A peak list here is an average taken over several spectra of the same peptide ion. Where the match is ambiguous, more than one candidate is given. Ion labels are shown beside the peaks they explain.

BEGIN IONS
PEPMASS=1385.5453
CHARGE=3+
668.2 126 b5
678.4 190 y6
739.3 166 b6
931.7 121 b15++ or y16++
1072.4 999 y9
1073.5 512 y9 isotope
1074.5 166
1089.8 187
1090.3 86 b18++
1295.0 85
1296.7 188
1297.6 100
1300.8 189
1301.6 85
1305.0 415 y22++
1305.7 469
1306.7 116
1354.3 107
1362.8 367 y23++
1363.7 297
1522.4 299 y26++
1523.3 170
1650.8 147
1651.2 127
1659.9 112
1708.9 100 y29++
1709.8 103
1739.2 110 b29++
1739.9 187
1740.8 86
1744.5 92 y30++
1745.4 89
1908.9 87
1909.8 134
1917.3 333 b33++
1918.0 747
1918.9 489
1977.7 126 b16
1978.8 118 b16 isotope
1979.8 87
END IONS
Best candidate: C[+39.9949]IPQWAVC[+57.0215]NGFDDC[+57.0215]RDNSDEQGC[+57.0215]ESVPC[+57.0215]HPSGDFR
Confidence in the match: highly likely, 90%
Other contenders: n/a
Modifications: cyclised carbamidomethylation on C1, carbamidomethylation on C8, carbamidomethylation on C14, carbamidomethylation on C23 and carbamidomethylation on C28
Calculated mass: 4153.6142 Da
Source protein: Low-density lipoprotein receptor-related protein 2 (Lrp2, P98158)
Residues: 3694-3728

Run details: Taxon: Rattus norvegicus. Tandem mass spectra were obtained by CID. The fragment scans are low resolution (about ±0.5 m/z).